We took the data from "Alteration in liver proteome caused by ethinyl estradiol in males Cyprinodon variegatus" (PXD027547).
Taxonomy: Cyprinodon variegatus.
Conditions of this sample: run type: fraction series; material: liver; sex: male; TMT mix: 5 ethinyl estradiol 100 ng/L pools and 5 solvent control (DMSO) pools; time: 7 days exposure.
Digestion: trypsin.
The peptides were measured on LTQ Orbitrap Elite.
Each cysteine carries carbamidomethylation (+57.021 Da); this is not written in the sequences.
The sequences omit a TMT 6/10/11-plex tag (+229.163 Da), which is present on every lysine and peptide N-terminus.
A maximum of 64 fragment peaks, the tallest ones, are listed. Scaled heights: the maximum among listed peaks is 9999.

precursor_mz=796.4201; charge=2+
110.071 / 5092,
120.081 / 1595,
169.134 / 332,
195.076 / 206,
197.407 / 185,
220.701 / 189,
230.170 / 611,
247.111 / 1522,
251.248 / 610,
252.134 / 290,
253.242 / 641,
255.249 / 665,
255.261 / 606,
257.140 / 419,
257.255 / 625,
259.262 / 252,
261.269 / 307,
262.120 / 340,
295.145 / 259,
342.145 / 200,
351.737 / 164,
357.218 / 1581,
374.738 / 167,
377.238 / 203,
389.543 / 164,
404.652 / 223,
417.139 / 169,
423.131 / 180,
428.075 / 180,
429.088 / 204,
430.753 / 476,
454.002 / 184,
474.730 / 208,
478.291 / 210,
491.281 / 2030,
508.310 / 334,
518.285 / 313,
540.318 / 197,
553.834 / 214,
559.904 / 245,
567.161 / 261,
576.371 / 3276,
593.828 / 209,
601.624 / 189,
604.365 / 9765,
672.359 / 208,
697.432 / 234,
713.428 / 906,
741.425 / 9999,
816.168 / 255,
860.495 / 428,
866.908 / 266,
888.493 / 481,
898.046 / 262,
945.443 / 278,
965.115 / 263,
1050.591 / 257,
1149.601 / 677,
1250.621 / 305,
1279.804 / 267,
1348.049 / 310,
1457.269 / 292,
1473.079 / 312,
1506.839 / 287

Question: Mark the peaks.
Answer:
m/z 247.111: y2
m/z 377.238: b1
m/z 491.281: b3
m/z 604.365: b4
m/z 741.425: b5
m/z 888.493: b6
m/z 518.285: b7²⁺
m/z 1149.601: b8
m/z 576.371: a4
m/z 713.428: a5
m/z 860.495: a6
m/z 262.120: FN internal
m/z 295.145: FF internal
m/z 110.071: Imm-H
m/z 120.081: Imm-F
m/z 230.170: tag ion

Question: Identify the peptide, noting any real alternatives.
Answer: FGGLHFFNPVPM [99%]

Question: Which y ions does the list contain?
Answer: y2.

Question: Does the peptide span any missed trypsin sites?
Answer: It has none.